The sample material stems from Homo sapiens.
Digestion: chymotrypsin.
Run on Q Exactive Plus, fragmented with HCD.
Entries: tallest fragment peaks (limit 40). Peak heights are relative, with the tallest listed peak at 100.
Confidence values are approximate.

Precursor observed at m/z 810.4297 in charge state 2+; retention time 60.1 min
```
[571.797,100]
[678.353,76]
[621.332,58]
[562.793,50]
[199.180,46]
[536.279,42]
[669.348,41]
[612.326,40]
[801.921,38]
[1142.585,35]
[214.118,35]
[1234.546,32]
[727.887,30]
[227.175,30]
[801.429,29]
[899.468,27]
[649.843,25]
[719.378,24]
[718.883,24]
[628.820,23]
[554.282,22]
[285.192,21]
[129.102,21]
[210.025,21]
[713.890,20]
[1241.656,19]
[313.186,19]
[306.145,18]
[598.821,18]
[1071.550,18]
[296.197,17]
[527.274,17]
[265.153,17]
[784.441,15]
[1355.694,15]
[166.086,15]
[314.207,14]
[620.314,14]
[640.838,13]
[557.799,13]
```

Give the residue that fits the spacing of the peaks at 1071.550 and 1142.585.
The observed gap, 71.035, agrees with the residue mass of alanine (A), 71.037.

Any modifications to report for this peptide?
No.

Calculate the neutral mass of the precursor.
M = (m/z − 1.00728) × 2 = 1618.845 Da.

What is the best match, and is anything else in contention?
QKRGTGGVDTAAVGGVF
How sure: 99%
Close rivals: nothing close

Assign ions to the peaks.
y1	166.086
int GGV	214.118
y2	265.153
int VGGV	313.186
b11-H2O 2+	527.274
b11 2+	536.279
b12-H2O 2+	562.793
b12 2+	571.797
b13-H2O 2+	612.326
b13 2+	621.332
b14-H2O 2+	640.838
b14 2+	649.843
b15-H2O 2+	669.348
b15 2+	678.353
b16-H2O 2+	718.883
b16-NH3 2+	719.378
b16 2+	727.887
b8	784.441
precursor-H2O 2+	801.429
precursor-NH3 2+	801.921
b9	899.468
b11	1071.550
b12	1142.585
b13	1241.656
b15	1355.694

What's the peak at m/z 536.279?
m/z 536.279 is labelled b11 2+, which refers to the first 11 residues (QKRGTGGVDTA), charge 2+.

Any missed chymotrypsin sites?
The peptide contains none.

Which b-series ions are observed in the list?
b8, b9, b11, b12, b13, b14, b15 and b16.